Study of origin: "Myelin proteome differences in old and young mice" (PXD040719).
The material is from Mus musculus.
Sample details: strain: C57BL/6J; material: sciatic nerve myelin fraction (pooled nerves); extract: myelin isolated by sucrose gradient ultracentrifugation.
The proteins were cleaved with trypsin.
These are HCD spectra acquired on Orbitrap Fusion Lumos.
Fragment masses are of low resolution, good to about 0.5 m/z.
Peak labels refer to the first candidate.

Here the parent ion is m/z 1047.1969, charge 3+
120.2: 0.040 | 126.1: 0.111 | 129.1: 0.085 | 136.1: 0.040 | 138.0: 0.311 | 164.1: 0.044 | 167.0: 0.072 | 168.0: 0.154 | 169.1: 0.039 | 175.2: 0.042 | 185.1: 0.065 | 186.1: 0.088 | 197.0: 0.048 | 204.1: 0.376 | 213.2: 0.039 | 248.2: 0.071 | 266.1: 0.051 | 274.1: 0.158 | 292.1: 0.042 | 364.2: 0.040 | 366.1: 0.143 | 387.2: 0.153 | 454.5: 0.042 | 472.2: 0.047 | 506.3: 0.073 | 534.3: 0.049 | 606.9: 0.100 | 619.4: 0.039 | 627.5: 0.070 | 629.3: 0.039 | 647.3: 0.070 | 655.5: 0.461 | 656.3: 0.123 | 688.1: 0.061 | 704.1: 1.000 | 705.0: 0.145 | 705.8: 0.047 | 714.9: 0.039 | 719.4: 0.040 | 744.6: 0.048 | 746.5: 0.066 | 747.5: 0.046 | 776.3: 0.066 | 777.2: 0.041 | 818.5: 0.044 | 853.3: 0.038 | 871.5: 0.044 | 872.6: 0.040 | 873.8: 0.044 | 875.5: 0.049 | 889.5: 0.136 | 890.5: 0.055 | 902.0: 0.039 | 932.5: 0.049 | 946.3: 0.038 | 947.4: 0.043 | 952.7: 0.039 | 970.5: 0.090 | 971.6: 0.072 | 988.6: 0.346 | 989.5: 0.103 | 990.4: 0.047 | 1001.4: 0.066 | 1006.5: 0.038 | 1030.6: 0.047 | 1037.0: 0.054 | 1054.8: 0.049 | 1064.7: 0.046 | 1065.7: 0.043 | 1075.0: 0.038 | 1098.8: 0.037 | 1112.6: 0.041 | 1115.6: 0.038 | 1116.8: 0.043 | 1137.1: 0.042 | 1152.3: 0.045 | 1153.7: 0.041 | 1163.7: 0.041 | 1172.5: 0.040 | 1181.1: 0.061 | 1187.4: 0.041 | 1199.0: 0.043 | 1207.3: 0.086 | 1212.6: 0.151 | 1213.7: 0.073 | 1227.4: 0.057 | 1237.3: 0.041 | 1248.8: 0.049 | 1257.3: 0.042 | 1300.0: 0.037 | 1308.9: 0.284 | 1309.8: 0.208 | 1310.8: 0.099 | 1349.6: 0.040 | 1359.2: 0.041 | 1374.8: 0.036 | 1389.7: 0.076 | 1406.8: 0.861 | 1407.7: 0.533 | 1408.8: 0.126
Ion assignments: y1 +R (175.2); y10 (1115.6); y11 +P (1212.6); y11²⁺ (606.9); y12 +P (1309.8); y13 +P (1406.8); y13²⁺ (704.1); b2 +VL (213.2); b9 (818.5); b10 +A (889.5); b11 +V (988.6); b15 (1374.8); b10-H2O (871.5); b11-H2O (970.5); y12²⁺ or y6-H2O (655.5); imm F (120.2); b10 iso1 (890.5); b11 iso1 (989.5); y11 iso1 (1213.7); y12 iso1 (1310.8); y13 iso1 (1407.7)
Assignment: VLSGSSSEAAVPSVCFLVPPPNQEAQEAVAR [99%]
Modifications: none
Molecular formula: C136H219N37O46S
Monoisotopic mass: 3138.5656 Da
Intensity explained: 45%
Bond coverage: 10 of 30
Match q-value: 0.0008
Organism: Mus musculus
Precursor neutral mass: 3138.569 Da
Residues whose order the peaks leave open: V1-L2, S3-A9, P12-C15, F16-V18, N22-A30